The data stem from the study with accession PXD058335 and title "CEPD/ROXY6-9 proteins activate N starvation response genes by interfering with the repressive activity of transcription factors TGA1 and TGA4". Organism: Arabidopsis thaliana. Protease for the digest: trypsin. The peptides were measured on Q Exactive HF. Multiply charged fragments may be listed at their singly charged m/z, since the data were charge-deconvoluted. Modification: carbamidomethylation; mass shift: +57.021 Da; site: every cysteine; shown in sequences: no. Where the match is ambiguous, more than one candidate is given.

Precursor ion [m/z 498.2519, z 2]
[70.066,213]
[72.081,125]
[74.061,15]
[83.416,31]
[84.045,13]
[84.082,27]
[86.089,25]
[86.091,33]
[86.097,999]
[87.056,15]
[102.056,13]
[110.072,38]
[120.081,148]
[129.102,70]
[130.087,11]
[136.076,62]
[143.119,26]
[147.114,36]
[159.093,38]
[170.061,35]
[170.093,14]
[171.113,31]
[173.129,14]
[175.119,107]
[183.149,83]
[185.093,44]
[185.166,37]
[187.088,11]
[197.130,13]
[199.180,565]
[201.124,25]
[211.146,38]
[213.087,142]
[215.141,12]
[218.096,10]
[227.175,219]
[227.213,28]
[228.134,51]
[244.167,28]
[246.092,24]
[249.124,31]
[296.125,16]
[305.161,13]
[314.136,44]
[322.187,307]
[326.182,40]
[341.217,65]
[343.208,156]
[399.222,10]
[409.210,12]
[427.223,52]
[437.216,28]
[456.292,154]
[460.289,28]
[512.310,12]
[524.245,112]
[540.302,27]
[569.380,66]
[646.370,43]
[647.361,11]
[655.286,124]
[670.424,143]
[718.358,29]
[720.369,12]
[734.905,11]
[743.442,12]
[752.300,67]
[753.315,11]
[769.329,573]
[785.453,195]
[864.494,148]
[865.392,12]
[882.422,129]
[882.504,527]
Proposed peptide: ILNMSDFR [0.95]
Molecular formula: C43H70N12O13S
Calculated mass: 994.4906 Da
Explained intensity: 51%
Bond coverage: 6 of 7
Residues whose order the peaks leave open: none
Assigned peaks: 86.097 (imm. L/I), 87.056 (imm. N), 120.081 (imm. F), 175.119 (y1+), 199.180 (a2+), 218.096 (internal NM-CO), 227.175 (b2+), 228.134 (internal LN), 246.092 (internal NM), 305.161 (y2-NH3+), 322.187 (y2+), 341.217 (b3+), 437.216 (y3+), 524.245 (y4+), 655.286 (y5+), 752.300 (y6-NH3+), 769.329 (y6+), 865.392 (y7-NH3+)